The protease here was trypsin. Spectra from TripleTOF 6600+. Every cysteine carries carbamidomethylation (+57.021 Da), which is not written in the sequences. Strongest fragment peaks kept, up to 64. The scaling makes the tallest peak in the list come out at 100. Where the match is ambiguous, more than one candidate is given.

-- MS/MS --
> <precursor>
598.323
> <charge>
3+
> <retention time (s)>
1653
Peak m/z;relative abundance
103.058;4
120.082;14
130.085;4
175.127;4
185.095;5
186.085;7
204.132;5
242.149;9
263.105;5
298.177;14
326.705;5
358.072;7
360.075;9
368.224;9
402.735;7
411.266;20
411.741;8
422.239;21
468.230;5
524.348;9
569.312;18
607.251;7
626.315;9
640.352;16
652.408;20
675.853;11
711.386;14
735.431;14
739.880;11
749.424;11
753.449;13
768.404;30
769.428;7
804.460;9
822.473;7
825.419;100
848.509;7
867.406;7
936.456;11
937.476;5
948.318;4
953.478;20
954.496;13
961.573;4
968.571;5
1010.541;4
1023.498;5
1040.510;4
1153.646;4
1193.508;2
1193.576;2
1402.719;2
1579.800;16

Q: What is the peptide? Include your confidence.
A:
1. SPIILQTSQGGAAFFAGK (confidence 99%)

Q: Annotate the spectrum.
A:
* 120.082 = Imm-F
* 130.085 = y1-NH3
* 185.095 = b2
* 204.132 = y2
* 242.149 = int. LQ
* 298.177 = b3
* 411.266 = b4
* 422.239 = y4
* 524.348 = b5
* 569.312 = y5
* 626.315 = y13-H2O++
* 640.352 = y6
* 652.408 = b6
* 711.386 = y7
* 735.431 = b7-H2O
* 739.880 = y15-NH3++
* 753.449 = b7
* 768.404 = y8
* 822.473 = b8-H2O
* 825.419 = y9
* 936.456 = y10-NH3
* 953.478 = y10
* 1023.498 = y11-NH3
* 1040.510 = y11

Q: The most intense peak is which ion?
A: The ion at m/z 825.419 is y9, corresponding to the last 9 residues (GGAAFFAGK), charge 1+.

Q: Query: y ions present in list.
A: y2, y4, y5, y6, y7, y8, y9, y10 and y11.

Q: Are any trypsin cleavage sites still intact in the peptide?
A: No.